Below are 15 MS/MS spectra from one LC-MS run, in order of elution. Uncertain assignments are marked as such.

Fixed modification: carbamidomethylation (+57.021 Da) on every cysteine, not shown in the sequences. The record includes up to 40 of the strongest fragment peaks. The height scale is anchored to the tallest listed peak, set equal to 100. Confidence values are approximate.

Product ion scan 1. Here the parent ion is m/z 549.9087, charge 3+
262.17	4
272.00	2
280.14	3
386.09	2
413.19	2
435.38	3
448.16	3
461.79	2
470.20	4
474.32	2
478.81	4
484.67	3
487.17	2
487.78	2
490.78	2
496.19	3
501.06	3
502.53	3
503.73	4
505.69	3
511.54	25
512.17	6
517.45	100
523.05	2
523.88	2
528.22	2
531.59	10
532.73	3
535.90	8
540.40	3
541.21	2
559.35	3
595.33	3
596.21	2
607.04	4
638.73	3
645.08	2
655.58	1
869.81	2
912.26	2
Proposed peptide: S(+79.97)TS(+79.97)KSKPNVPAESR
How sure: unlikely, 25%
Not ruled out: S(+79.97)TSKS(+79.97)KPNVPAESR [unlikely, 20%]; STS(+79.97)KS(+79.97)KPNVPAESR [unlikely, 15%]; S(+79.97)T(+79.97)SKSKPNVPAESR [unlikely, 10%]
Fragment ions, assuming the first: 262.17 (y2 +SR), 559.35 (y5 +PAE), 280.14 (y5++), 435.38 (y8++ +PNV), 607.04 (y11++ +KSK), 517.45 (prec-H3PO4+++)

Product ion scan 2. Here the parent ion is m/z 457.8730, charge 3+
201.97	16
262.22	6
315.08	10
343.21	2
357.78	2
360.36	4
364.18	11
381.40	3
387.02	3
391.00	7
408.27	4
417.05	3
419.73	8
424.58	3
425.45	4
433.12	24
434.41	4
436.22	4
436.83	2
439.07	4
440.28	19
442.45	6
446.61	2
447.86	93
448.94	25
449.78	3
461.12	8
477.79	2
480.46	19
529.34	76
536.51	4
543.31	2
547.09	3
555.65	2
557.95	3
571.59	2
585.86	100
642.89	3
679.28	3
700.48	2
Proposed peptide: SNLYS(+79.97)PPRDSR
How sure: confident, 99%
Modified residues: phosphorylation on S5 | Calculated mass: 1370.5980 Da | Source protein: EF-hand calcium-binding domain-containing protein 6 (Efcab6, Q6P1E8)
Fragment ions: 262.22 (y2 +SR), 364.18 (y6++), 447.86 (y7++ +S(+79.97)), 529.34 (y8++ +Y), 585.86 (y9++ +L), 642.89 (y10++ +N), 201.97 (b2 +SN), 315.08 (b3 +L), 555.65 (b9++), 480.46 (y8-H3PO4++), 461.12 (b4-NH3)

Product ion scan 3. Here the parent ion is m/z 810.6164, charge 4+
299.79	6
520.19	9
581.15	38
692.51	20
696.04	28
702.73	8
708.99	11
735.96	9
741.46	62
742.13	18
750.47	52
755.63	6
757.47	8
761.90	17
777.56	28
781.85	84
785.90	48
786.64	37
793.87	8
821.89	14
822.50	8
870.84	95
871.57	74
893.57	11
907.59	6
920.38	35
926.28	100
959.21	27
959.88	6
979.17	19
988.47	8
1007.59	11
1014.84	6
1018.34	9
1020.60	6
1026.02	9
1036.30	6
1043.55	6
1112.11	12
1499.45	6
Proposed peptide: YGGSVGSRSS(+79.97)PPATDPGPVPSS(+79.97)PSQEPPTKR
How sure: unlikely, 25%
Not ruled out: YGGS(+79.97)VGSRSSPPATDPGPVPSS(+79.97)PSQEPPTKR [unlikely, 15%]; YGGSVGS(+79.97)RSSPPATDPGPVPSS(+79.97)PSQEPPTKR [unlikely, 10%]; YGGSVGSRS(+79.97)SPPATDPGPVPSS(+79.97)PSQEPPTKR [unlikely, 10%]
Fragment ions, assuming the first: 299.79 (y5++), 520.19 (y9++), 696.04 (y12++ +PSS(+79.97)), 793.87 (y14++ +PV), 822.50 (y15++ +G), 870.84 (y16++ +P), 581.15 (y16+++), 979.17 (y18++ +TD), 1014.84 (y19++ +A), 926.28 (y26+++), 959.21 (y27+++ +V), 988.47 (y28+++ +S), 1007.59 (y29+++ +G), 1018.34 (b10), 1499.45 (b15), 750.47 (b15++), 821.89 (y16-H3PO4++), 893.57 (y26-H3PO4+++), 920.38 (b10-H3PO4), 708.99 (y21-H3PO4+++ or y20+++), 741.46 (y21+++ or b15-H2O++), 785.90 (prec-H3PO4++++)

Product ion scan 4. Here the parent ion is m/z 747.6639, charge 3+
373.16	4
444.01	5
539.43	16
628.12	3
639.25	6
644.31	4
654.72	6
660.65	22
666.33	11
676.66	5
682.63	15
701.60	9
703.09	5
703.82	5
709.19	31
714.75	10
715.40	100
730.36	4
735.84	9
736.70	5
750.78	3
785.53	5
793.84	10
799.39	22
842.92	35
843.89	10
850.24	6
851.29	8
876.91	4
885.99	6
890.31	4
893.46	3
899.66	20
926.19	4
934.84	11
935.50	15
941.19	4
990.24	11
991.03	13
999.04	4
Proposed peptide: MLQAISPKQS(+79.97)PSSS(+79.97)PTHER
How sure: possible, 55%
Not ruled out: MLQAISPKQS(+79.97)PSS(+79.97)SPTHER [unlikely, 15%]; MLQAISPKQSPS(+79.97)SS(+79.97)PTHER [unlikely, 10%]; MLQAISPKQS(+79.97)PS(+79.97)SSPTHER [unlikely, 5%]
Source protein: Choline-phosphate cytidylyltransferase A (Pcyt1a, P49586)
Fragment ions, assuming the first: 639.25 (y5), 893.46 (y7 +SS(+79.97)), 539.43 (y9++ +PS), 799.39 (y13++), 842.92 (y14++ +S), 899.66 (y15++ +I), 934.84 (y16++ +A), 999.04 (y17++ +Q), 373.16 (b3 +MLQ), 644.31 (b6 +AIS), 885.99 (y16-H3PO4++), 709.19 (b13-H2O++), 715.40 (prec-H3PO4+++)

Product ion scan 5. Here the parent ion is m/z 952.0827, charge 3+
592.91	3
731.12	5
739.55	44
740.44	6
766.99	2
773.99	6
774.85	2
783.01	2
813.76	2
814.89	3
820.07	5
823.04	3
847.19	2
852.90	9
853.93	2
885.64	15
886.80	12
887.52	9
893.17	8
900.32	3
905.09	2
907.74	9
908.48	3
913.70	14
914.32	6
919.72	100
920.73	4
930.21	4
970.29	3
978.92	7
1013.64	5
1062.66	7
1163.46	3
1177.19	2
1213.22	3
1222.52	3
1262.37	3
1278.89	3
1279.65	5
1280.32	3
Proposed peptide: AELGMNDS(+79.97)PSQS(+79.97)PPVKRPCPDVQGK
How sure: likely, 80%
Not ruled out: AELGMNDS(+79.97)PS(+79.97)QSPPVKRPCPDVQGK [unlikely, 10%]; AELGMNDSPS(+79.97)QS(+79.97)PPVKRPCPDVQGK [unlikely, 5%]
Source protein: Propionate--CoA ligase (Acss2, A2AQN4)
Fragment ions, assuming the first: 739.55 (y13++), 978.92 (y17++), 1062.66 (y18++ +S(+79.97)), 885.64 (y23+++), 773.99 (y14-H3PO4++), 1013.64 (y18-H3PO4++), 1278.89 (y23-H3PO4++), 852.90 (y23-H3PO4+++), 1163.46 (b21-H3PO4++), 1213.22 (b22-H3PO4++), 919.72 (prec-H3PO4+++)

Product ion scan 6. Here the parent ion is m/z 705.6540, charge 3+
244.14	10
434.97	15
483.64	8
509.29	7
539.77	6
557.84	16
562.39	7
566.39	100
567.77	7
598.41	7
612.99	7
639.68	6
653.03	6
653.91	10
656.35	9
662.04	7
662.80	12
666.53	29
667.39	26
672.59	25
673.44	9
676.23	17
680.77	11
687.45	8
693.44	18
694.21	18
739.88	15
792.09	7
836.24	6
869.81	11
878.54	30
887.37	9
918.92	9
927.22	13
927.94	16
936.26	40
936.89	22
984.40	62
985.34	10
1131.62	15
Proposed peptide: RTS(+79.97)STDQQPNQSNFSLPK
How sure: unlikely, 35%
Not ruled out: RTSS(+79.97)TDQQPNQSNFSLPK [unlikely, 35%]; RT(+79.97)SSTDQQPNQSNFSLPK [unlikely, 15%]; RTSST(+79.97)DQQPNQSNFSLPK [unlikely, 10%]
Source protein: Rab11 family-interacting protein 1 (Rab11fip1, Q9D620)
Fragment ions, assuming the first: 244.14 (y2 +PK), 1131.62 (y10), 566.39 (y10++), 984.40 (b8), 598.41 (b10++ +PN), 836.24 (b14++), 936.89 (b16++ +SL), 687.45 (y6-H2O), 887.37 (b16-H3PO4++), 985.34 (b8 isotope)

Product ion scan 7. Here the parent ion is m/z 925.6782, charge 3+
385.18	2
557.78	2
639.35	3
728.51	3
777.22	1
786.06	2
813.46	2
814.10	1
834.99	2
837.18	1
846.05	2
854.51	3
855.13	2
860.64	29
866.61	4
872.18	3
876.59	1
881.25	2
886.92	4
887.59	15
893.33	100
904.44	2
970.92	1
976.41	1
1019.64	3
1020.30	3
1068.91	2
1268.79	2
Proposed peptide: (-17.03)-QKFHDS(+79.97)EGDDT(+79.97)EETEDYRQFR
How sure: likely, 75%
Not ruled out: (-17.03)-QKFHDS(+79.97)EGDDTEET(+79.97)EDYRQFR [unlikely, 15%]
Source protein: Bcl-2-associated transcription factor 1 (Bclaf1, Q8K019)
Fragment ions, assuming the first: 385.18 (y5++), 1068.91 (y16++), 639.35 (b5), 866.61 (y6-H2O), 728.51 (y11-H3PO4++), 872.18 (y14-H3PO4++), 1020.30 (y16-H3PO4++), 893.33 (prec-H3PO4+++)

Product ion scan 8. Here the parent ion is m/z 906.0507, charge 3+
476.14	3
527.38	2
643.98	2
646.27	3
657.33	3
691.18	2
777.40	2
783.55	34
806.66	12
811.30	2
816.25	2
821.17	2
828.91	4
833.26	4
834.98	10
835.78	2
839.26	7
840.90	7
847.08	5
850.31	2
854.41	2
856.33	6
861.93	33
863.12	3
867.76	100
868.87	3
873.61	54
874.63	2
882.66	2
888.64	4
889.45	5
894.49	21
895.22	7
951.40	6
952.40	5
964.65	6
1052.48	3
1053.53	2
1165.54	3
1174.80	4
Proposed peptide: NSS(+79.97)PRS(+79.97)PTNSSEIFTPAHEENVR
How sure: possible, 40%
Not ruled out: NS(+79.97)SPRS(+79.97)PTNSSEIFTPAHEENVR [unlikely, 10%]; NS(+79.97)S(+79.97)PRSPTNSSEIFTPAHEENVR [unlikely, 10%]; NSS(+79.97)PRSPTNS(+79.97)SEIFTPAHEENVR [unlikely, 5%]
Fragment ions, assuming the first: 646.27 (y5), 854.41 (y7 +AH), 951.40 (y8 +P), 1052.48 (y9 +T), 964.65 (y17++), 1174.80 (y20++ +PRS(+79.97)), 806.66 (y21-H3PO4+++), 889.45 (b8-H3PO4), 783.55 (y6 or y20+++), 873.61 (prec-H3PO4+++)

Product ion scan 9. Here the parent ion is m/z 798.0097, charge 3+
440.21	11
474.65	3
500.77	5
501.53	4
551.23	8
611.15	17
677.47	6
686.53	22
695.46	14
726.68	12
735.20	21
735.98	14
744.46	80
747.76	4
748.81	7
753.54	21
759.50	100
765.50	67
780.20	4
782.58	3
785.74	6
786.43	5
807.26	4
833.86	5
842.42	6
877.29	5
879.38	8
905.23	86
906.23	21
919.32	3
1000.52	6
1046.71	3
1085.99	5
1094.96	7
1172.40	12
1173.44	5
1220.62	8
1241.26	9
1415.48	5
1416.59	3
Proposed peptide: (-17.03)-QGGRCS(+79.97)PVPGLSSS(+79.97)PSGSPLHGK
How sure: probable, 85%
Not ruled out: (-17.03)-QGGRCS(+79.97)PVPGLSS(+79.97)SPSGSPLHGK [unlikely, 5%]
Modified residues: cyclisation to pyroglutamate on the N-terminus, phosphorylation on S6 and phosphorylation on S14 | Calculated mass: 2391.0080 Da | Source protein: BCAS3 microtubule associated cell migration factor (Bcas3, Q8CCN5)
Fragment ions, assuming the first: 551.23 (y5), 879.38 (y9), 440.21 (y9++), 1220.62 (y12 +SSS(+79.97)), 744.46 (y15++ +PGL), 842.42 (y17++ +PV), 905.23 (b8), 1172.40 (b11 +PGL), 1094.96 (b21++), 474.65 (y10-H3PO4++), 735.20 (y15-H2O++), 807.26 (b8-H3PO4), 1415.48 (b14-H3PO4), 1085.99 (b21-H2O++), 611.15 (b6-H3PO4 or y12++), 695.46 (y7 or y15-H3PO4++), 765.50 (prec-H3PO4+++), 906.23 (b8 isotope), 1173.44 (b11 isotope), 1416.59 (b14-H3PO4 isotope)

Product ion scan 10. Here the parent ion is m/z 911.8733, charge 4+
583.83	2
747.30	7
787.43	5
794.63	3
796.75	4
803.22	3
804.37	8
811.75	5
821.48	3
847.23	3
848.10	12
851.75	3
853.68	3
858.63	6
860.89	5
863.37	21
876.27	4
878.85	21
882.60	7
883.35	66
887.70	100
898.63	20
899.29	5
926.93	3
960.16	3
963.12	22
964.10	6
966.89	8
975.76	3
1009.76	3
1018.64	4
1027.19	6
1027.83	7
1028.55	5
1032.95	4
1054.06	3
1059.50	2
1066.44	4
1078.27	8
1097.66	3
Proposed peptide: THIVFAS(+79.97)DNES(+79.97)ETEETSTQEQSCPEKELMK
How sure: unlikely, 25%
Not ruled out: T(+79.97)HIVFASDNES(+79.97)ETEETSTQEQSCPEKELMK [unlikely, 15%]; T(+79.97)HIVFAS(+79.97)DNESETEETSTQEQSCPEKELMK [unlikely, 10%]
Fragment ions, assuming the first: 804.37 (y13++), 848.10 (y14++ +S), 898.63 (y15++ +T), 963.12 (y16++ +E), 747.30 (b13-H3PO4++), 876.27 (b15-H3PO4++), 926.93 (b16-H3PO4++), 887.70 (prec-H3PO4++++)

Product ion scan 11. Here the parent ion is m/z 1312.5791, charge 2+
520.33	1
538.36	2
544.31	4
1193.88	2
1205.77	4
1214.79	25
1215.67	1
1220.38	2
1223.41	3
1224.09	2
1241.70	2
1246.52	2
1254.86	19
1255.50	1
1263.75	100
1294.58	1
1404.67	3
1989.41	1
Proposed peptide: GNRTDGS(+79.97)IS(+79.97)GDRQPVTVADYISR
How sure: possible, 40%
Fragment ions: 538.36 (y4), 1404.67 (y12), 544.31 (b5), 1220.38 (b11), 520.33 (y4-H2O), 1263.75 (prec-H3PO4++)

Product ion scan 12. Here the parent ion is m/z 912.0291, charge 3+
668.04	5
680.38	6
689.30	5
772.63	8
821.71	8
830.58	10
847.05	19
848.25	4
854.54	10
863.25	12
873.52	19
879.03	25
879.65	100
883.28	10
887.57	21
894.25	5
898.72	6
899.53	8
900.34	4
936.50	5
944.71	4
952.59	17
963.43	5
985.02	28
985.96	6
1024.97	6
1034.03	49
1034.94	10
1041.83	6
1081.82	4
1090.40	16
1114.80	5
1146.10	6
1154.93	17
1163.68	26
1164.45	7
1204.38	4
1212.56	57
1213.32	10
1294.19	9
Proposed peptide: FYDEIYFDS(+79.97)DSEDEDKT(+79.97)VTKK
How sure: unlikely, 30%
Not ruled out: FYDEIYFDS(+79.97)DSEDEDKTVT(+79.97)KK [unlikely, 30%]; FYDEIYFDS(+79.97)DS(+79.97)EDEDKTVTKK [unlikely, 20%]; FYDEIYFDSDS(+79.97)EDEDKT(+79.97)VTKK [unlikely, 5%]
Source protein: E2F-associated phosphoprotein (Eapp, Q5BU09)
Fragment ions, assuming the first: 899.53 (y7), 680.38 (y11++), 879.03 (y14++ +DS(+79.97)D), 952.59 (y15++ +F), 1034.03 (y16++ +Y), 1090.40 (y17++ +I), 1154.93 (y18++ +E), 1212.56 (y19++ +D), 1294.19 (y20++ +Y), 772.63 (y13-H3PO4++), 985.02 (y16-H3PO4++), 1024.97 (y16-H2O++), 1163.68 (y19-H3PO4++), 879.65 (prec-H3PO4+++), 900.34 (y7 isotope)

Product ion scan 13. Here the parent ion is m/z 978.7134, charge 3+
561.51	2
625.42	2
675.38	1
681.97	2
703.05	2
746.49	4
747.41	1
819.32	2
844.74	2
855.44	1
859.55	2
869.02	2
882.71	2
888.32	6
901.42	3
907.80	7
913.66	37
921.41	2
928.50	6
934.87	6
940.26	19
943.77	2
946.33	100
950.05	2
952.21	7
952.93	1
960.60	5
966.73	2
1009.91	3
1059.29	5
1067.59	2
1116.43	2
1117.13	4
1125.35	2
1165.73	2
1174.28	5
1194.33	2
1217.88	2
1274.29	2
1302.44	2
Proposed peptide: SS(+79.97)MSDDDVDS(+79.97)EDELKMMIAKEENR
How sure: possible, 40%
Not ruled out: S(+79.97)SMSDDDVDS(+79.97)EDELKMMIAKEENR [unlikely, 30%]; SSMS(+79.97)DDDVDS(+79.97)EDELKMMIAKEENR [unlikely, 25%]
Source protein: Nucleolar protein 8 (Nol8, Q3UHX0)
Fragment ions, assuming the first: 625.42 (y10++), 681.97 (y11++ +L), 952.21 (y15++), 1059.29 (y17++ +VD), 1174.28 (y19++ +DD), 703.05 (b6), 960.60 (y16-H3PO4++), 1067.59 (y18-H3PO4++), 1125.35 (y19-H3PO4++), 819.32 (b8-H3PO4), 946.33 (prec-H3PO4+++)

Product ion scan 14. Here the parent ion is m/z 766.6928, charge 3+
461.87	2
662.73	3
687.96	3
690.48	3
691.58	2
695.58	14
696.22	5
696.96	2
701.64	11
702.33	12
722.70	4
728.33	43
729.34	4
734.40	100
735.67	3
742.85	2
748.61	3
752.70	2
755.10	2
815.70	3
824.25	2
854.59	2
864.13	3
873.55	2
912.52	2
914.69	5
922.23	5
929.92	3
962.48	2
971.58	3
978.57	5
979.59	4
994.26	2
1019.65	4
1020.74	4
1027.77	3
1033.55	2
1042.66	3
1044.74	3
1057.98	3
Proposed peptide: ITKLDVSS(+79.97)VAS(+79.97)DTERFELK
How sure: possible, 45%
Not ruled out: ITKLDVS(+79.97)SVAS(+79.97)DTERFELK [unlikely, 25%]; ITKLDVS(+79.97)S(+79.97)VASDTERFELK [unlikely, 10%]; ITKLDVSS(+79.97)VASDT(+79.97)ERFELK [unlikely, 5%]
Source protein: Lipopolysaccharide-responsive and beige-like anchor protein (Lrba, Q9ESE1)
Fragment ions, assuming the first: 687.96 (y11++), 978.57 (y16++), 1042.66 (y17++ +K), 695.58 (y17+++), 690.48 (b13-H3PO4++), 755.10 (b14-H3PO4++), 1027.77 (b18-H3PO4++), 734.40 (prec-H3PO4+++)

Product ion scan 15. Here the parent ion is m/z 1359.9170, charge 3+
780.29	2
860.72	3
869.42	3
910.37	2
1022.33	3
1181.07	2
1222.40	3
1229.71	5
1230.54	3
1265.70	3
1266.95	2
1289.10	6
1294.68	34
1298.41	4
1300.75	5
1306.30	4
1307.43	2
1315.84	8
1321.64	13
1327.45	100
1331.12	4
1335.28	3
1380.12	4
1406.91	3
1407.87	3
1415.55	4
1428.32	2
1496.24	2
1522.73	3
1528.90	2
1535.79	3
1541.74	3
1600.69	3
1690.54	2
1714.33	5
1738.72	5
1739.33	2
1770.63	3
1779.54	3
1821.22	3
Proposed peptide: NASTSFQELEDKKELS(+79.97)EES(+79.97)EDEELQLEEFPM(+15.99)LK
How sure: unlikely, 35%
Not ruled out: NAS(+79.97)TSFQELEDKKELSEES(+79.97)EDEELQLEEFPM(+15.99)LK [unlikely, 10%]; NAS(+79.97)TSFQELEDKKELS(+79.97)EESEDEELQLEEFPM(+15.99)LK [unlikely, 10%]; NASTS(+79.97)FQELEDKKELSEES(+79.97)EDEELQLEEFPM(+15.99)LK [unlikely, 5%]
Fragment ions, assuming the first: 780.29 (y6), 1300.75 (y20++), 1222.40 (b11), 1528.90 (b25++), 1714.33 (b28++ +LEE), 1315.84 (y21-H3PO4++), 1294.68 (b22-H3PO4++), 1415.55 (b24-H3PO4++), 1600.69 (b27-H3PO4++), 1738.72 (b29-H3PO4++), 1327.45 (prec-H3PO4+++)

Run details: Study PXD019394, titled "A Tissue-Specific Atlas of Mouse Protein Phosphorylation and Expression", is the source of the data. The sample derives from Mus musculus. Proteolysis was carried out with trypsin. Instrument: LTQ Orbitrap, CID. The fragment scans are low resolution (about ±0.5 m/z).